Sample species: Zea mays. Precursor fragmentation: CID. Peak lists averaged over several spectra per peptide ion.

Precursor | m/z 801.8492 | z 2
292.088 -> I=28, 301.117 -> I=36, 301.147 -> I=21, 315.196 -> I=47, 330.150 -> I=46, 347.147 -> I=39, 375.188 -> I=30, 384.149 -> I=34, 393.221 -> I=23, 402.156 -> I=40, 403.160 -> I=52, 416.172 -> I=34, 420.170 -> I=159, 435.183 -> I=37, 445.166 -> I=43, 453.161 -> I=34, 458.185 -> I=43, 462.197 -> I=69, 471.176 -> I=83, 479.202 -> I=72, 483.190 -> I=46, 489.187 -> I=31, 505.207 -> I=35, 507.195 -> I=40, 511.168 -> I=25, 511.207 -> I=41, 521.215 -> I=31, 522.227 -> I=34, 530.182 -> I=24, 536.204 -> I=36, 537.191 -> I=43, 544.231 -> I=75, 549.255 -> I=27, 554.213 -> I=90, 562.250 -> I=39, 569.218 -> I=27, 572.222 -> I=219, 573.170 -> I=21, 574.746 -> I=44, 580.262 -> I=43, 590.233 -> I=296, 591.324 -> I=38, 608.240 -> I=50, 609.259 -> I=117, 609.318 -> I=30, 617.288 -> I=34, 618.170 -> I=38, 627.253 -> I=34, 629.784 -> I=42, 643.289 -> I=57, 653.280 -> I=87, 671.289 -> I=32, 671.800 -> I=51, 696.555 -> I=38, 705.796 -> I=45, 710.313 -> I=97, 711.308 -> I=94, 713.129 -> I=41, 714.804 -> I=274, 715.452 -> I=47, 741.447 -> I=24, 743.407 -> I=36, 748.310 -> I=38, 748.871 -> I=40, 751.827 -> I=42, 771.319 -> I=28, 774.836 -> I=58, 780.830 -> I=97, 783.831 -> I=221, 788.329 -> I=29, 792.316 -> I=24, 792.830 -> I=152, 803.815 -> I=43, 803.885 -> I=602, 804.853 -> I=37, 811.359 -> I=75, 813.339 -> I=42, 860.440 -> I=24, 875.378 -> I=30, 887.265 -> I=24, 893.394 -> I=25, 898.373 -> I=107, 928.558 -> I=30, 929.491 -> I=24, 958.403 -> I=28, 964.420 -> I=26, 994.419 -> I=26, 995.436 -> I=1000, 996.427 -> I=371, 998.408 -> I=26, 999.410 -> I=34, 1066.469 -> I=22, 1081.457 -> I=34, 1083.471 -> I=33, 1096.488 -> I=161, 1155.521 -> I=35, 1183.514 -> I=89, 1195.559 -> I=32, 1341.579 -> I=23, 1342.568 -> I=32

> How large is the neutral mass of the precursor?
The m/z less the proton mass (1.00728), all multiplied by 2, is 1601.684 Da.

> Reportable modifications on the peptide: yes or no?
No, none to report.

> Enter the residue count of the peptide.
Number of residues: 16.

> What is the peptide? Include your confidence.
1. SSSGTSTPSTTSTMDR	confident

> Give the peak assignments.
522.227: y4, 609.259: y5 +S, 710.313: y6 +T, 811.359: y7 +T, 898.373: y8 +S, 995.436: y9 +P, 1096.488: y10 +T, 1183.514: y11 +S, 1341.579: y13 +GT, 671.289: y13^2, 714.804: y14^2 +S, 420.170: b5, 507.195: b6 +S, 608.240: b7 +T, 792.316: b9 +PS, 893.394: b10 +T, 994.419: b11 +T, 1081.457: b12 +S, 403.160: y3-H2O, 505.207: y4-NH3, 705.796: y14-H2O^2, 301.117: b4-H2O, 402.156: b5-H2O, 489.187: b6-H2O, 590.233: b7-H2O, 875.378: b10-H2O, 479.202: a6, 792.830: precursor-H2O^2, 347.147: int(GTST), 671.800: y13^2 iso1, 996.427: y9 iso1, 1342.568: y13 iso1

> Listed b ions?
b5, b6, b7, b9, b10, b11 and b12.

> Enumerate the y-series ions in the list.
y4, y5, y6, y7, y8, y9, y10, y11, y13 and y14.